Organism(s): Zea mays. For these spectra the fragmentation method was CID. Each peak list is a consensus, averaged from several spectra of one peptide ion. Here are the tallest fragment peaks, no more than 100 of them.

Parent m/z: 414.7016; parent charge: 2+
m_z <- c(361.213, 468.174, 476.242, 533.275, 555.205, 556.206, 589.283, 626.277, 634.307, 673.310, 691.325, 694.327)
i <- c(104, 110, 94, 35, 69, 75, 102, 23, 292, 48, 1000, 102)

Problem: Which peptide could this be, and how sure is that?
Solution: HGSADSVR [99%]

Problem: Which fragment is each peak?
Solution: 361.21 (y3); 476.24 (y4); 634.31 (y6); 691.33 (y7); 468.17 (b5); 555.21 (b6); 673.31 (y7-H2O)

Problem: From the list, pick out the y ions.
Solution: y3, y4, y6 and y7.

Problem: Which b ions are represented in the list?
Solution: b5 and b6.